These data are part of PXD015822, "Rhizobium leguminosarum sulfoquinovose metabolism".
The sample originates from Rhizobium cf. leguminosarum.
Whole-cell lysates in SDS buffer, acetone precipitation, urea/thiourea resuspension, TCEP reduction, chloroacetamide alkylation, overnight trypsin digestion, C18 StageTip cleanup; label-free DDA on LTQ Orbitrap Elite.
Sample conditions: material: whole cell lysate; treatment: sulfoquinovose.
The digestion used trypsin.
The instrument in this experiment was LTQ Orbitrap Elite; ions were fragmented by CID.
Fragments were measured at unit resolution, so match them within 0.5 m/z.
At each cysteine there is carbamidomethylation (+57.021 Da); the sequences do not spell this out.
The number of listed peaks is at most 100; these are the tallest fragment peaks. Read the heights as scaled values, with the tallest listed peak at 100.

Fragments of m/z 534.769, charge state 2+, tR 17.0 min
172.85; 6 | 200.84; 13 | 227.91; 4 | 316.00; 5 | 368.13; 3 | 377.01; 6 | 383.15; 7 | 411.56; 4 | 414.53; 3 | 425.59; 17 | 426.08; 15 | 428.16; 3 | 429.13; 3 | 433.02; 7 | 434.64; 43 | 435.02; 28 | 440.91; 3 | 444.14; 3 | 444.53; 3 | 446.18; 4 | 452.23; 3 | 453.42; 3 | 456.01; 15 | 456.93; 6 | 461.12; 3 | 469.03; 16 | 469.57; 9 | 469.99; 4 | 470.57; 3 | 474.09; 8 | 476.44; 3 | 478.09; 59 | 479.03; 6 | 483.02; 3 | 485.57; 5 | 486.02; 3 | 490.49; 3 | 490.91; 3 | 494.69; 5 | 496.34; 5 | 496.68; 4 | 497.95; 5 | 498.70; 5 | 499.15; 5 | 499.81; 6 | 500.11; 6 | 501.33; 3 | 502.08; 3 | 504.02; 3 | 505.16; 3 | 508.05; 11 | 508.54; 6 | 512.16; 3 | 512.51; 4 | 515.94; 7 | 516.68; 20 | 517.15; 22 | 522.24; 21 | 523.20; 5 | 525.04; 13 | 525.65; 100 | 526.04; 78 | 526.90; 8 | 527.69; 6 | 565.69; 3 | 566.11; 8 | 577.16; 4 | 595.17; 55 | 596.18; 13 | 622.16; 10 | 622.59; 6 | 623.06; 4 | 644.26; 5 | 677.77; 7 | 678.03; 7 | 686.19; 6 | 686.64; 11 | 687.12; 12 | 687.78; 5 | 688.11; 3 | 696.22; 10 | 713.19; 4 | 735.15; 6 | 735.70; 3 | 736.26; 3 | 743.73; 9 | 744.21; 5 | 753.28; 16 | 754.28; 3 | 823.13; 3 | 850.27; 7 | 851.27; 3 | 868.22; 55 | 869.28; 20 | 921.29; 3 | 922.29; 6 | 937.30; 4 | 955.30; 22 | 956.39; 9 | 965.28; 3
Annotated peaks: 383.15 y3 +HVK, 595.17 y5 +PD, 696.22 y6 +T, 753.28 y7 +G, 868.22 y8 +D, 434.64 y8^2, 955.30 y9 +S, 478.09 y9^2, 316.00 b3 +ISD, 474.09 b5 +GT, 686.19 b7 +PD, 823.13 b8 +H, 922.29 b9 +V, 577.16 y5-H2O, 850.27 y8-H2O, 425.59 y8-H2O^2, 937.30 y9-H2O, 456.01 b5-H2O, 525.65 precursor-H2O^2, 456.93 b5-H2O iso1, 596.18 y5 iso1, 754.28 y7 iso1, 869.28 y8 iso1, 956.39 y9 iso1
ID: ISDGTPDHVK - almost certain
Modified residues: none
Formula: C45H73N13O17
Share of listed intensity explained: 47%
Bond coverage: 8 of 9
Neutral mass: 1067.523 Da
Stretches of unproven order: P6-D7